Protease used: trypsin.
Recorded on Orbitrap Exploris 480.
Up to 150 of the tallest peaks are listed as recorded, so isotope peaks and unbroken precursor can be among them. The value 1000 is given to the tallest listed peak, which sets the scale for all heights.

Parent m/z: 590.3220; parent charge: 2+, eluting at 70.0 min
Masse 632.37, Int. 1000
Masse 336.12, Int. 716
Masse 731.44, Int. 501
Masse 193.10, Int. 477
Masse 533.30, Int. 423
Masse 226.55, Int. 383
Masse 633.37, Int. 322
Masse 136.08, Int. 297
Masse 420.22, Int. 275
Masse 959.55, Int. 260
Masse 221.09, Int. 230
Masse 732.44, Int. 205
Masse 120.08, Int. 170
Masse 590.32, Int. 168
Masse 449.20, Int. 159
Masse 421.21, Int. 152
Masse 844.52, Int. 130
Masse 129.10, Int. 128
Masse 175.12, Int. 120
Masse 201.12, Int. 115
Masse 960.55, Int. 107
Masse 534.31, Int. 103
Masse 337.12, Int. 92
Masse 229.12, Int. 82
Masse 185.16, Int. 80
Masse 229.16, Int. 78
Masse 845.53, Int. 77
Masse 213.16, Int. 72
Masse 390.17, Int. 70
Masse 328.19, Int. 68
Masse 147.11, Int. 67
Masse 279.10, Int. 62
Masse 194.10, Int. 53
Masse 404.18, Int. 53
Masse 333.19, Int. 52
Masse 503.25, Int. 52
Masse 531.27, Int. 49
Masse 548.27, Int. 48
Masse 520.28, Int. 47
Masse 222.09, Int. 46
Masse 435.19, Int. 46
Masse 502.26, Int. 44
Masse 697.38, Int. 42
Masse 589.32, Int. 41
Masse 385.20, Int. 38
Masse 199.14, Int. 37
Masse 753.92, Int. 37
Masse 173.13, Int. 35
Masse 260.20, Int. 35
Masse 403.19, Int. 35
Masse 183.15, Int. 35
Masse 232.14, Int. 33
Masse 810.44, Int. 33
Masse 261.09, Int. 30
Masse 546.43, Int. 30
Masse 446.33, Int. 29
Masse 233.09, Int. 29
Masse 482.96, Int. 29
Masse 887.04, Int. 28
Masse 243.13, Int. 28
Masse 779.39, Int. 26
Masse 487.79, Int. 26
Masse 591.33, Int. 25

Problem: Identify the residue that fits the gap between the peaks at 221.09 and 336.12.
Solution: Subtraction gives 115.03, which matches the residue mass of aspartate (D) (115.03).

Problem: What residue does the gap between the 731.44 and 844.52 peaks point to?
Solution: Here the gap is 113.08, a match for leucine or isoleucine (L/I) with its residue mass of 113.08.

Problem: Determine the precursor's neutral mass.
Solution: 1178.629 Da, where the mass equals 2 times (m/z − 1.00728).

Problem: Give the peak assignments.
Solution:
175.12  y1+
232.14  y2+
333.19  y3+
420.22  y4+
533.30  y5+
632.37  y6+
731.44  y7+
844.52  y8+
959.55  y9+
221.09  b2+
336.12  b3+
449.20  b4+
548.27  b5+
403.19  y4-NH3+
193.10  a2+
421.21  a4+
520.28  a5+
590.32  p++
173.13  int(LS-CO)
185.16  int(LV-CO)
199.14  int(VV)
201.12  int(LS)
213.16  int(LV)
229.12  int(DL)
279.10  int(YD)
328.19  int(DLV)
136.08  immonium Y
194.10  a2+ iso1
222.09  b2+ iso1
337.12  b3+ iso1
534.31  y5+ iso1
633.37  y6+ iso1
732.44  y7+ iso1
845.53  y8+ iso1
960.55  y9+ iso1

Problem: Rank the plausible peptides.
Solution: GYDLVVLSTGR
Assignment confidence: near certain, 99%

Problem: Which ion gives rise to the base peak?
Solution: What appears at m/z 632.37 is y6+, namely the last 6 residues (VLSTGR), charge 1+.

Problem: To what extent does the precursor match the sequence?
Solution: The m/z should be 590.3220 in theory, so the error is -0.1 ppm.

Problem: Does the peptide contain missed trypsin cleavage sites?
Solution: None were missed.

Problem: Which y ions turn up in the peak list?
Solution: y1, y2, y3, y4, y5, y6, y7, y8 and y9.